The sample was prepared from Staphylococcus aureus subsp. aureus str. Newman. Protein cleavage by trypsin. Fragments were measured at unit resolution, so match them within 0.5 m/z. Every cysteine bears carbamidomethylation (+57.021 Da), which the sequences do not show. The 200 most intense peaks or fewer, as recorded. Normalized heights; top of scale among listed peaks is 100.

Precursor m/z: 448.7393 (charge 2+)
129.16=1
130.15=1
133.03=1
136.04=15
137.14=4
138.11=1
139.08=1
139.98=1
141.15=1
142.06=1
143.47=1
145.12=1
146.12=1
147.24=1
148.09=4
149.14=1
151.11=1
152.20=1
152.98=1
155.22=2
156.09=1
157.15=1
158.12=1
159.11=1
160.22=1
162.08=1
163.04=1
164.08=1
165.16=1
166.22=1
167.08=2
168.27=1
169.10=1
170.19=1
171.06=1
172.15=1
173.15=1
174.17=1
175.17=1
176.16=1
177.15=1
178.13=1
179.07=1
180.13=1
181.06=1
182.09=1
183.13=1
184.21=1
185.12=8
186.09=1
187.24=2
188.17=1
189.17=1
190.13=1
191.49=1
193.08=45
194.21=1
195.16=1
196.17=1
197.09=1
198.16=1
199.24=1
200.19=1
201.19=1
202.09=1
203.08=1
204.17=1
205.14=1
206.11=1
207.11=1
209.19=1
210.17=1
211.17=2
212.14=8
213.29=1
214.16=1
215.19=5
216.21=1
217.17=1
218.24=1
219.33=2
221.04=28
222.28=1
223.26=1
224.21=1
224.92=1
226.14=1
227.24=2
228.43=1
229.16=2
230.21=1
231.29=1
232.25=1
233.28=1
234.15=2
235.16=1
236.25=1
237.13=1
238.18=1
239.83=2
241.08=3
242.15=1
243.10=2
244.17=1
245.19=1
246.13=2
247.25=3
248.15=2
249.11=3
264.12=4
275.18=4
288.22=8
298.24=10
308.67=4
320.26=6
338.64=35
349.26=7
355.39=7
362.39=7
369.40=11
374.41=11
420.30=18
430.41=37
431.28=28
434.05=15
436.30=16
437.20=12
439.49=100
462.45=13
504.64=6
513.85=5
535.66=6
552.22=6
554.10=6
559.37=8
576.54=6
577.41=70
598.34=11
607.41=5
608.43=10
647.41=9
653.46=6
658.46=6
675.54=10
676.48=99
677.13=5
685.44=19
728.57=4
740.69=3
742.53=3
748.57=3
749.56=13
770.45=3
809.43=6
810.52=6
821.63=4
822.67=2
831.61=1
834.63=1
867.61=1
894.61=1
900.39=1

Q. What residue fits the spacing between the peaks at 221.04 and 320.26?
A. The two peaks differ by 99.22; this matches valine (V), residue mass 99.07.

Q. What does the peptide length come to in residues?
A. The peptide is 8 residues long.

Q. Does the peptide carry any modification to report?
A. Yes, this peptide has a heavy SILAC label on K8.

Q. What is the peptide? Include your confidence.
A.
- GYVDLHGK[+8.0142] | very strong

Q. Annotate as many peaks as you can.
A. 136.04 immonium Y; 193.08 a2; 212.14 y2; 221.04 b2; 320.26 b3; 338.64 y6 2+; 349.26 y3; 420.30 y7 2+; 439.49 precursor-H2O 2+; 462.45 y4; 559.37 y5-H2O; 577.41 y5; 658.46 y6-H2O; 676.48 y6; 685.44 b6; 742.53 b7; 821.63 y7-H2O; 822.67 y7-H2O isotope

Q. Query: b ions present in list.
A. b2, b3, b6 and b7.

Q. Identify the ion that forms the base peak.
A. It is precursor-H2O 2+ at m/z 439.49: the whole peptide after loss of water.

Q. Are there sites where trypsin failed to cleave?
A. Zero missed sites.

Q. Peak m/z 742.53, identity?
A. The peak at m/z 742.53 comes from b7, that is, the first 7 residues (GYVDLHG), charge 1+.